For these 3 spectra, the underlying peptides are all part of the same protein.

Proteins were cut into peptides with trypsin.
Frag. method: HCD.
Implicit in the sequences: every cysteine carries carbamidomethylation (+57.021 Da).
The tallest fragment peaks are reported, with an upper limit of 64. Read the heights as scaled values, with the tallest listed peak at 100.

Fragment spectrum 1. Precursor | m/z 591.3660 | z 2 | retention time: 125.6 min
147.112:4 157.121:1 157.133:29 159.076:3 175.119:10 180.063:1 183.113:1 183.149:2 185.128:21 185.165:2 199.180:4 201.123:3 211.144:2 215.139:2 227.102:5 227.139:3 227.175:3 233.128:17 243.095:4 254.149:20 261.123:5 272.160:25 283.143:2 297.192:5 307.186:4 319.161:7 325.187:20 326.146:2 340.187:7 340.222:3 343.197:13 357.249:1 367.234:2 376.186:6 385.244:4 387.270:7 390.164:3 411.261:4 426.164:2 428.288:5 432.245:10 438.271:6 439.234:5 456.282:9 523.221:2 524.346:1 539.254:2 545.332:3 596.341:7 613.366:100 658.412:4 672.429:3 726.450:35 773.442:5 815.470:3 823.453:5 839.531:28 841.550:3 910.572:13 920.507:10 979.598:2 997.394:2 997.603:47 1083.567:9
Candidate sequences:
  ALSALIPELVR	99%
Identified fragments: 613.37 = y5 | 997.60 = y9 | 726.45 = y6 | 157.13 = a2 | 839.53 = y7 | 272.16 = b3 | 185.13 = b2 | 325.19 = b4-H2O | 254.15 = b3-H2O | 343.20 = b4 | 910.57 = y8 | 175.12 = y1 | 456.28 = b5 | 340.19 = int IPE | 596.34 = y5-NH3 | 387.27 = y3 | 438.27 = b5-H2O | 428.29 = a5 | 227.10 = int PE | 411.26 = y7-H2O++ | 307.19 = y5++ | 385.24 = int LSAL | 199.18 = int LI-CO | 159.08 = int SA | 201.12 = int LS | 227.18 = int LI | 183.15 = int IP-CO | 211.14 = int IP | 979.60 = y9-H2O | 183.11 = int LS-H2O

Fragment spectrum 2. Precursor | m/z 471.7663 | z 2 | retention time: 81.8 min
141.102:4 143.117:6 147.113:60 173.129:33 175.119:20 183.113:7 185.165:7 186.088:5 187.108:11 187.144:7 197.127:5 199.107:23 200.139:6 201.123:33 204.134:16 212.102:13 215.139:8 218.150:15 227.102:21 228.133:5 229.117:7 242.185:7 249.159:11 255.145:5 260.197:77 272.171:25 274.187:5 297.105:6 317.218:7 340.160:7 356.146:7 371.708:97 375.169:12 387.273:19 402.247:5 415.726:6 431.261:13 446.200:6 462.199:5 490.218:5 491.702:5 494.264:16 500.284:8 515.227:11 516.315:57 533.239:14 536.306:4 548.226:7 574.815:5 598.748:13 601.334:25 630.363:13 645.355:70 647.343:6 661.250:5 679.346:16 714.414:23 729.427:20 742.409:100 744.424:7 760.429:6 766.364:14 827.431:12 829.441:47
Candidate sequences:
  ISPEELVR	99%
Identified fragments: 742.41 = y6 | 371.71 = y6++ | 645.36 = y5 | 516.32 = y4 | 829.44 = y7 | 173.13 = a2 | 201.12 = b2 | 199.11 = int PE-CO | 227.10 = int PE | 175.12 = y1 | 387.27 = y3 | 183.11 = b2-H2O | 356.15 = int PEE | 274.19 = y2

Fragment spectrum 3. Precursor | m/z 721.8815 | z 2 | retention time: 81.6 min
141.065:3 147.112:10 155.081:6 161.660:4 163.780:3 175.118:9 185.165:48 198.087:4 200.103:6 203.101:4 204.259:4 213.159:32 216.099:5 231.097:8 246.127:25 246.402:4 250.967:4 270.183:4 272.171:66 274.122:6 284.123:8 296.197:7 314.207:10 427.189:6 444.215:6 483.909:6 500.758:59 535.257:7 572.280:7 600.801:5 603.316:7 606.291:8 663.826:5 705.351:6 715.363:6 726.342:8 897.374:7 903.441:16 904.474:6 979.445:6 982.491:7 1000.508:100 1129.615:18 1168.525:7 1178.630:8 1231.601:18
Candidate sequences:
  IVTEPPTVAEMQK	99%
Identified fragments: 1000.51 = y9 | 500.76 = y9++ | 185.17 = a2 | 213.16 = b2 | 314.21 = b3 | 147.11 = y1 | 231.10 = int TE | 606.29 = y5 | 296.20 = b3-H2O | 982.49 = y9-H2O | 535.26 = y4 | 705.35 = y6 | 203.10 = int TE-CO

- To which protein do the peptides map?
  Zinc protease (B9G79_00390, A0A1Z3N3S6, Bdellovibrio bacteriovorus).

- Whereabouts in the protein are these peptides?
  ALSALIPELVR (314-324), IVTEPPTVAEMQK (325-337), ISPEELVR (786-793).

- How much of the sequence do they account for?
  Of the 868 residues in the protein, the peptides cover 32, or 4%.